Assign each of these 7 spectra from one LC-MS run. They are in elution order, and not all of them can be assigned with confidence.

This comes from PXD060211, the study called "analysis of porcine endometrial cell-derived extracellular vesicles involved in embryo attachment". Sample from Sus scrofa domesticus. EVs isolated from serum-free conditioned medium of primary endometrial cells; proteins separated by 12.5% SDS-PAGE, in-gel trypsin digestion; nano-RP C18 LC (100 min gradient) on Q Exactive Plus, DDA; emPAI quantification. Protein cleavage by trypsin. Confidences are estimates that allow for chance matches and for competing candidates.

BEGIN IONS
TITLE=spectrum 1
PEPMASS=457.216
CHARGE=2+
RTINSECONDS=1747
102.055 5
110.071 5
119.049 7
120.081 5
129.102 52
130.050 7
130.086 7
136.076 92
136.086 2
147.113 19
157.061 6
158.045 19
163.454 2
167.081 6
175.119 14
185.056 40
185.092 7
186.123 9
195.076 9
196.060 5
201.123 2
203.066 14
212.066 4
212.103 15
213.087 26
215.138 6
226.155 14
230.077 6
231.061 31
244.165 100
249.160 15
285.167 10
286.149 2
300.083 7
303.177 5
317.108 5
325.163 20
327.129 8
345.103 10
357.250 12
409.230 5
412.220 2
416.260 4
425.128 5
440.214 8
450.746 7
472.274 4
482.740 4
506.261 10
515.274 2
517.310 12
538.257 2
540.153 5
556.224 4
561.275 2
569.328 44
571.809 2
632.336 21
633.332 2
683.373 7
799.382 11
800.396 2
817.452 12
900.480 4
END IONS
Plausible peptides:
- N[Deamidated]DNPDIPK 0.60
- NDN[Deamidated]PDIPK 0.25
Peak annotations under the best match:
- 129.102: y1-H2O
- 130.086: y1-NH3
- 147.113: y1
- 203.066: a2
- 226.155: y2-H2O
- 231.061: b2
- 244.165: y2
- 285.167: y5++
- 317.108: a3
- 327.129: internal-DNP
- 345.103: b3
- 357.250: y3
- 425.128: b4-NH3
- 440.214: internal-NPDI
- 472.274: y4
- 540.153: b5-NH3
- 569.328: y5
- 683.373: y6

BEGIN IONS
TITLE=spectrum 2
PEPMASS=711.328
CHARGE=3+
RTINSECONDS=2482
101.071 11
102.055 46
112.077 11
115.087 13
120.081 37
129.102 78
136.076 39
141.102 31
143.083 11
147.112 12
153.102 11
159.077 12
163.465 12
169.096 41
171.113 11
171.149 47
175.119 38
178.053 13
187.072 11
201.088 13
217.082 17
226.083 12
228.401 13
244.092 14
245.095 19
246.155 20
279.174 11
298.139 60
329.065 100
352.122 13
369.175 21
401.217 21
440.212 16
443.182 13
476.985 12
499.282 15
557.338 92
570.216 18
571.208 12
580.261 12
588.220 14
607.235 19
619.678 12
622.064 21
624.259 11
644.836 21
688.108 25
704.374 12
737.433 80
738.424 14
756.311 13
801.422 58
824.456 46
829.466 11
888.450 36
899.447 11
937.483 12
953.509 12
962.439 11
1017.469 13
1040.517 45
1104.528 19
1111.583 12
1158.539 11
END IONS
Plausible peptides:
- ENSGEAPAEAASESPM[Oxidation]PTLAR at M+1 0.99
Explained intensity: 38% | Bonds covered: 10 of 20 | Order not shown by the fragments: E1-N2, S3-A6, P7-A8, E9-A11, S12-E13, P17-L19
Peak annotations:
- 102.055: a1
- 175.119: y1
- 226.083: b2-H2O
- 244.092: b2
- 246.155: y2
- 279.174: y5++
- 298.139: internal-EAP
- 369.175: internal-EAPA
- 401.217: y7++
- 440.212: internal-PAEAA
- 557.338: y5
- 570.216: b6-H2O
- 571.208: b6-NH3
- 588.220: b6
- 704.374: y6
- 756.311: b8
- 801.422: y7
- 824.456: y8-CH4SO
- 888.450: y8
- 1104.528: y10
- 1158.539: y11-NH3

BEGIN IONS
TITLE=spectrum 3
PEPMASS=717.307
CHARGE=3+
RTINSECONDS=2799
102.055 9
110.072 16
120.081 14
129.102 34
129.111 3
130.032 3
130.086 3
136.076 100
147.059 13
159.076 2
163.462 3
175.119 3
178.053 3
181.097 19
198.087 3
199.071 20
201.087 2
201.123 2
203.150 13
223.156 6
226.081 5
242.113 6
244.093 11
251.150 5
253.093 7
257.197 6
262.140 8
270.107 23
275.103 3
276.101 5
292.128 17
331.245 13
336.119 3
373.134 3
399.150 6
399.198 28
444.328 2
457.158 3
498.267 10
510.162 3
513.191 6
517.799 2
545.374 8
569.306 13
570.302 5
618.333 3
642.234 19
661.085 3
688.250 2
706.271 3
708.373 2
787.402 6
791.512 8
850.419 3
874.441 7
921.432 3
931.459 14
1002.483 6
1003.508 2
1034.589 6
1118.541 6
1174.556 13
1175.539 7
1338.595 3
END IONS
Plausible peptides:
- YQEDTC[+71.0371]YGDAGSAFAVHDK at M+2 0.90
Peak annotations:
- 102.055: immonium E
- 110.072: immonium H
- 120.081: immonium F
- 129.102: y1-H2O
- 130.086: y1-NH3
- 136.076: immonium Y
- 159.076: internal-SA
- 244.093: internal-GDA
- 253.093: internal-HD
- 262.140: y2
- 275.103: b2-NH3
- 276.101: internal-TC[+71.0371]
- 292.128: b2
- 336.119: internal-YGD
- 373.134: internal-QED
- 399.198: y3
- 498.267: y4
- 510.162: internal-C[+71.0371]YGD
- 569.306: y5
- 787.402: y7
- 874.441: y8
- 931.459: y9
- 1002.483: y10
- 1174.556: y12

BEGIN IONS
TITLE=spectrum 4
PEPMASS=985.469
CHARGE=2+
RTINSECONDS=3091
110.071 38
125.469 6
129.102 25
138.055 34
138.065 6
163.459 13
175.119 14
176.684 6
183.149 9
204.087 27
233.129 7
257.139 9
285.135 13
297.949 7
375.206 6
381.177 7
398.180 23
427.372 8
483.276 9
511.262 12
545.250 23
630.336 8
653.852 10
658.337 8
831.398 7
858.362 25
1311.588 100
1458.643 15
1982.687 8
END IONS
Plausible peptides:
- IPYHFPEAGVPENNNDR at M+1 0.90
Explained intensity: 63% | Bonds covered: 4 of 16 | Order not shown by the fragments: I1-H4, P6-V10, P11-D16
Peak annotations:
- 110.071: immonium H
- 175.119: y1
- 183.149: a2
- 257.139: internal-HF-CO
- 285.135: internal-HF
- 398.180: internal-PYH
- 511.262: b4
- 545.250: internal-PYHF
- 630.336: a5
- 658.337: b5
- 831.398: b15-H2O++
- 858.362: y7
- 1311.588: y12
- 1458.643: y13

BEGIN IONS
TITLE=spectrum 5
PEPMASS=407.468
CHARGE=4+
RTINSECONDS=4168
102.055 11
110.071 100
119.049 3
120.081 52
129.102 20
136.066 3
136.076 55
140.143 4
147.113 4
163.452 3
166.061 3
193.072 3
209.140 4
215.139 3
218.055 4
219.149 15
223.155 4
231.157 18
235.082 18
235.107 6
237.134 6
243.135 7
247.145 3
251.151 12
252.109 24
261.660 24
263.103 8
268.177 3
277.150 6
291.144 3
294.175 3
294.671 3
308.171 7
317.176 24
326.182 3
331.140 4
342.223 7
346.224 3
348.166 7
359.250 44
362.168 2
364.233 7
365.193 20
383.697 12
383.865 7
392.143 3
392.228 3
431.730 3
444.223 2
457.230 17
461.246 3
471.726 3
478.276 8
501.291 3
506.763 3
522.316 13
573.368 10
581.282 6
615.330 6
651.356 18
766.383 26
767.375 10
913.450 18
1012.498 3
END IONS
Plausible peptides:
- NHLLHVFDEYK[Propionyl]R 0.85
Explained intensity: 78% | Bonds covered: 9 of 11 | Order not shown by the fragments: N1-H2, K11-R12
Peak annotations:
- 102.055: immonium E
- 110.071: immonium H
- 120.081: immonium F
- 136.076: immonium Y
- 209.140: internal-HV-CO
- 219.149: internal-VF-CO
- 235.082: b2-NH3
- 237.134: internal-HV
- 247.145: internal-VF
- 251.151: internal-HL
- 252.109: b2
- 261.660: y3++
- 263.103: internal-FD
- 308.171: b5++
- 317.176: y4-H2O++
- 326.182: y4++
- 342.223: y2-NH3
- 348.166: b3-NH3
- 359.250: y2
- 365.193: b3
- 383.697: y5++
- 383.865: y8+++
- 457.230: y6++
- 461.246: b4-NH3
- 478.276: b4
- 506.763: y7++
- 522.316: y3
- 615.330: b5
- 651.356: y4
- 766.383: y5
- 913.450: y6
- 1012.498: y7

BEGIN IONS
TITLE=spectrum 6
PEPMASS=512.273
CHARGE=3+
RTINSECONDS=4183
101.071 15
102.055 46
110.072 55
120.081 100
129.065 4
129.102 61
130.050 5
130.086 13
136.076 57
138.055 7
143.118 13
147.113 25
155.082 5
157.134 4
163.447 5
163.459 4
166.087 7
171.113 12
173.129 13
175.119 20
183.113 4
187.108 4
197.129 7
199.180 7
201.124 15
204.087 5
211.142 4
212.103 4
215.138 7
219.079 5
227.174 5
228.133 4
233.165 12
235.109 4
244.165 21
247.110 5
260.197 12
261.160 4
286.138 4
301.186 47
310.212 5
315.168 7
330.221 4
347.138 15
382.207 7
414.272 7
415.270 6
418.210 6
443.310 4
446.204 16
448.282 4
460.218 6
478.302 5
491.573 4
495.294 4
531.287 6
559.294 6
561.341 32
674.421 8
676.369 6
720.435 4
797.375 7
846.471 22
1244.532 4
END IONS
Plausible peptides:
- VM[Oxidation]AGALEGDIFIGPK at M+1 0.98
Explained intensity: 53% | Bonds covered: 10 of 14 | Order not shown by the fragments: V1-M2, A3-A5, G8-D9
Peak annotations:
- 102.055: immonium E
- 120.081: immonium F
- 129.102: y1-H2O
- 130.086: y1-NH3
- 147.113: y1
- 183.113: b2-CH4SO
- 244.165: y2
- 247.110: b2
- 286.138: internal-GDI
- 301.186: y3
- 347.138: internal-M[Oxidation]AGA
- 382.207: b5-CH4SO
- 414.272: y4
- 418.210: a5
- 446.204: b5
- 495.294: b6-CH4SO
- 559.294: b6
- 561.341: y5
- 674.421: y6
- 846.471: y8

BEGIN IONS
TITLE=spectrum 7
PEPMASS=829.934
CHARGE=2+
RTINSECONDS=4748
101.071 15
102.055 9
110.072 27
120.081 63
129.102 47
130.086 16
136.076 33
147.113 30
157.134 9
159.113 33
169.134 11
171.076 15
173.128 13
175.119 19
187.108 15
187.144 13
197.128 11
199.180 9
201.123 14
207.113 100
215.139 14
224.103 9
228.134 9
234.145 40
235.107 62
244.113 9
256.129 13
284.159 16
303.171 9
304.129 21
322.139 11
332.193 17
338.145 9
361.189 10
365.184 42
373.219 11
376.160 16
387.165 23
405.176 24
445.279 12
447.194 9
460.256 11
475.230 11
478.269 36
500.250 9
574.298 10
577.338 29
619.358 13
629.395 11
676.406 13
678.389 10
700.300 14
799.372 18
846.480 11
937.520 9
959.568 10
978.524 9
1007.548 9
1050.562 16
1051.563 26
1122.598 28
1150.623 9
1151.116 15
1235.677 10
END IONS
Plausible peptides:
- SFSTLANNFVVIMSK at M+1 0.99
Explained intensity: 57% | Bonds covered: 12 of 14 | Order not shown by the fragments: S1-F2, N8-F9
Peak annotations:
- 120.081: immonium F
- 129.102: y1-H2O
- 130.086: y1-NH3
- 147.113: y1
- 187.144: internal-TL-CO
- 197.128: internal-TL-H2O
- 207.113: a2
- 215.139: internal-TL
- 234.145: y2
- 235.107: b2
- 304.129: b3-H2O
- 322.139: b3
- 361.189: internal-NFV
- 365.184: y3
- 376.160: internal-NNF
- 405.176: b4-H2O
- 460.256: y4-H2O
- 475.230: internal-NNFV
- 478.269: y4
- 577.338: y5
- 676.406: y6
- 937.520: y8
- 1051.563: y9
- 1122.598: y10
- 1235.677: y11